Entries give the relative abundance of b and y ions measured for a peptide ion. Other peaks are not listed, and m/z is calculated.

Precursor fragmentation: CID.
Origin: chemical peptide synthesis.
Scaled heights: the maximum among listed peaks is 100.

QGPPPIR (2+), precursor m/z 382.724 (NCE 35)
175.119; 55 = y1
186.087; 9 = b2
241.658; 1 = y4^2
283.140; 2 = b3
288.203; 9 = y2
290.184; 100 = y5^2
318.695; 2 = y6^2
385.256; 4 = y3
482.309; 54 = y4
579.361; 31 = y5
590.330; 2 = b6
636.383; 2 = y6

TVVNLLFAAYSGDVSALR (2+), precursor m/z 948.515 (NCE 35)
288.203; 3 = y2
300.192; 1 = b3
359.240; 17 = y3
414.235; 1 = b4
446.272; 31 = y4
484.246; 1 = y9^2
519.764; 1 = y10^2
527.319; 6 = b5
545.341; 16 = y5
555.283; 1 = y11^2
640.403; 10 = b6
660.367; 22 = y6
717.389; 99 = y7
787.471; 13 = b7
798.923; 2 = y15^2
804.421; 94 = y8
848.457; 3 = y16^2
858.508; 16 = b8
929.545; 32 = b9
967.484; 100 = y9
1038.521; 62 = y10
1092.609; 29 = b10
1109.559; 54 = y11
1179.641; 36 = b11
1236.662; 4 = b12
1256.627; 50 = y12
1351.689; 8 = b13
1369.711; 19 = y13
1450.758; 23 = b14
1482.795; 3 = y14
1537.790; 12 = b15
1596.838; 2 = y15
1608.827; 2 = b16
1695.906; 1 = y16
1721.911; 6 = b17

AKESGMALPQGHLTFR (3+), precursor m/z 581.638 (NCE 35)
165.095; 1 = b3^2
175.119; 1 = y1
200.139; 6 = b2
212.121; 1 = y3^2
322.187; 1 = y2
329.182; 7 = b3
337.193; 2 = y5^2
338.160; 1 = b7^2
365.703; 3 = y6^2
416.214; 2 = b4
423.235; 5 = y3
429.733; 1 = y7^2
443.229; 1 = b9^2
473.235; 3 = b5
478.259; 52 = y8^2
507.258; 2 = b10^2
534.801; 11 = y9^2
536.319; 10 = y4
604.276; 9 = b6
604.298; 9 = b12^2
635.840; 8 = y11^2
660.840; 5 = b13^2
664.351; 18 = y12^2
673.378; 5 = y5
675.313; 6 = b7
707.867; 39 = y13^2
730.399; 10 = y6
772.388; 100 = y14^2
784.898; 2 = b15^2
788.397; 13 = b8
836.435; 1 = y15^2
858.458; 4 = y7
885.450; 1 = b9
955.511; 27 = y8
1013.508; 1 = b10
1068.595; 2 = y9
1070.530; 1 = b11
1139.632; 1 = y10

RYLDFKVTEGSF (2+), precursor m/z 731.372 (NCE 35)
253.118; 3 = y2
310.140; 4 = y3
320.172; 1 = b2
384.200; 1 = y7^2
412.227; 1 = b6^2
433.256; 11 = b3
439.182; 4 = y4
461.761; 2 = b7^2
512.285; 2 = b8^2
515.248; 1 = y9^2
540.230; 18 = y5
548.283; 100 = b4
571.790; 1 = y10^2
576.806; 15 = b9^2
605.317; 10 = b10^2
648.833; 16 = b11^2
653.322; 1 = y11^2
695.351; 37 = b5
767.393; 5 = y7
823.446; 23 = b6
914.462; 45 = y8
922.515; 35 = b7
1023.562; 10 = b8
1029.489; 2 = y9
1152.605; 3 = b9
1209.626; 2 = b10
1305.636; 2 = y11

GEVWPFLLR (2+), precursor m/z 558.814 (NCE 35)
175.119; 2 = y1
187.071; 5 = b2
274.681; 1 = y4^2
286.140; 22 = b3
288.203; 3 = y2
323.208; 2 = y5^2
401.287; 2 = y3
416.247; 14 = y6^2
465.782; 25 = y7^2
472.219; 40 = b4
530.303; 1 = y8^2
548.355; 2 = y4
569.272; 1 = b5
645.408; 100 = y5
716.340; 1 = b6
829.424; 3 = b7
831.488; 40 = y6
930.556; 7 = y7
942.508; 5 = b8

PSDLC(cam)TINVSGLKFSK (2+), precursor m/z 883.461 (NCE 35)
300.119; 15 = b3
381.213; 21 = y3
413.203; 16 = b4
433.261; 1 = y8^2
490.282; 2 = y9^2
509.308; 19 = y4
573.234; 15 = b5
597.348; 2 = y11^2
622.392; 8 = y5
674.281; 6 = b6
677.363; 10 = y12^2
679.414; 30 = y6
693.358; 1 = b13^2
733.905; 41 = y13^2
766.446; 88 = y7
787.365; 16 = b7
791.419; 28 = y14^2
810.409; 16 = b15^2
834.935; 23 = y15^2
865.514; 84 = y8
901.408; 8 = b8
979.557; 100 = y9
1000.477; 27 = b9
1087.509; 6 = b10
1092.641; 37 = y10
1144.530; 6 = b11
1193.689; 61 = y11
1257.614; 14 = b12
1353.719; 51 = y12
1385.709; 17 = b13
1466.804; 12 = y13
1532.778; 13 = b14
1581.830; 2 = y14
1619.810; 5 = b15
1668.863; 1 = y15

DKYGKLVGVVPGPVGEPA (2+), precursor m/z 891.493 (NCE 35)
316.150; 1 = y3
373.172; 1 = y4
407.193; 1 = b3
464.214; 1 = b4
472.240; 1 = y5
530.313; 1 = b10^2
569.293; 3 = y6
578.840; 1 = b11^2
592.309; 3 = b5
607.351; 1 = b12^2
626.314; 3 = y7
655.877; 2 = b13^2
688.401; 5 = y15^2
705.393; 14 = b6
705.411; 14 = b14^2
723.367; 98 = y8
733.922; 2 = b15^2
769.932; 1 = y16^2
798.443; 44 = b16^2
804.461; 23 = b7
822.436; 67 = y9
833.980; 13 = y17^2
846.970; 5 = b17^2
861.483; 3 = b8
921.504; 1 = y10
960.551; 69 = b9
978.525; 11 = y11
1059.620; 100 = b10
1077.594; 3 = y12
1156.672; 2 = b11
1190.678; 2 = y13
1213.694; 3 = b12
1310.747; 1 = b13
1318.773; 1 = y14
1375.794; 3 = y15
1409.815; 4 = b14
1466.837; 1 = b15
1538.858; 2 = y16
1595.879; 11 = b16
1692.932; 1 = b17

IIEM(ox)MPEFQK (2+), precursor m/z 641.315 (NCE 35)
227.175; 18 = b2
275.171; 5 = y2
324.671; 1 = y5^2
356.218; 8 = b3
390.191; 14 = y6^2
422.240; 20 = y3
463.709; 3 = y7^2
503.253; 24 = b4
528.230; 44 = y8^2
551.282; 8 = y4
584.772; 22 = y9^2
634.294; 21 = b5
648.335; 85 = y5
731.347; 3 = b6
779.376; 32 = y6
860.389; 12 = b7
926.411; 40 = y7
1007.458; 10 = b8
1055.454; 100 = y8
1135.516; 18 = b9
1168.538; 3 = y9

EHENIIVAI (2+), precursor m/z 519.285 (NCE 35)
203.139; 23 = y2
267.109; 1 = b2
302.207; 12 = y3
312.143; 1 = b5^2
368.685; 1 = b6^2
396.151; 1 = b3
415.292; 10 = y4
418.219; 15 = b7^2
453.738; 100 = b8^2
510.194; 67 = b4
528.376; 1 = y5
623.278; 8 = b5
642.419; 1 = y6
736.362; 20 = b6
771.461; 1 = y7
835.431; 54 = b7
906.468; 22 = b8
908.520; 1 = y8

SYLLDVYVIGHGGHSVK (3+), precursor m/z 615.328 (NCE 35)
246.181; 1 = y2
251.103; 100 = b2
264.150; 1 = y5^2
333.213; 3 = y3
364.187; 74 = b3
389.701; 8 = y8^2
446.243; 8 = y9^2
470.272; 1 = y4
477.271; 25 = b4
495.778; 13 = y10^2
527.294; 1 = y5
577.309; 46 = y11^2
584.315; 4 = y6
592.298; 10 = b5
626.844; 36 = y12^2
630.835; 1 = b11^2
659.346; 1 = b12^2
691.366; 8 = b6
721.374; 2 = y7
756.386; 1 = b14^2
778.395; 4 = y8
799.902; 13 = b15^2
849.436; 1 = b16^2
854.429; 3 = b7
891.480; 1 = y9
953.498; 3 = b8
990.548; 1 = y10
1066.582; 1 = b9
1123.603; 1 = b10

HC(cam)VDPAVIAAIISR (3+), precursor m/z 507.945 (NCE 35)
175.119; 10 = y1
199.086; 1 = b3^2
262.151; 36 = y2
280.182; 1 = y5^2
298.097; 1 = b2
305.126; 1 = b5^2
315.700; 2 = y6^2
340.645; 2 = b6^2
372.242; 19 = y7^2
375.235; 41 = y3
390.179; 17 = b7^2
397.165; 1 = b3
421.777; 5 = y8^2
446.721; 57 = b8^2
457.295; 1 = y9^2
482.239; 100 = b9^2
488.319; 43 = y4
512.192; 1 = b4
517.758; 45 = b10^2
559.356; 55 = y5
574.300; 49 = b11^2
609.245; 1 = b5
630.393; 82 = y6
630.842; 82 = b12^2
674.358; 32 = b13^2
680.282; 9 = b6
743.477; 10 = y7
779.350; 27 = b7
842.546; 1 = y8
892.435; 2 = b8
913.583; 1 = y9
963.472; 1 = b9
1034.509; 2 = b10
1147.593; 1 = b11

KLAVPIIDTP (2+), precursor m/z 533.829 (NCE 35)
217.118; 10 = y2
242.186; 1 = b2
255.176; 1 = b5^2
313.223; 2 = b3
332.145; 5 = y3
368.260; 1 = b7^2
412.292; 79 = b4
425.773; 2 = b8^2
445.229; 4 = y4
476.297; 100 = b9^2
509.345; 1 = b5
558.313; 1 = y5
622.429; 11 = b6
655.366; 63 = y6
735.513; 29 = b7
754.435; 3 = y7
825.472; 1 = y8
850.540; 18 = b8
938.556; 1 = y9
951.587; 100 = b9

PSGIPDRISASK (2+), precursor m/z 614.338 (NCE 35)
185.092; 2 = b2
234.145; 2 = y2
242.114; 11 = b3
305.182; 2 = y3
331.203; 1 = y6^2
355.198; 17 = b4
362.193; 1 = b7^2
392.214; 3 = y4
418.735; 1 = b8^2
437.243; 4 = y8^2
452.250; 1 = b5
462.251; 1 = b9^2
497.769; 2 = b10^2
505.298; 2 = y5
522.296; 9 = y10^2
541.285; 4 = b11^2
565.812; 11 = y11^2
567.277; 7 = b6
661.399; 12 = y6
723.378; 2 = b7
776.426; 2 = y7
836.462; 3 = b8
873.479; 100 = y8
923.495; 2 = b9
986.563; 2 = y9
994.532; 8 = b10
1043.584; 5 = y10
1081.564; 6 = b11
1130.616; 4 = y11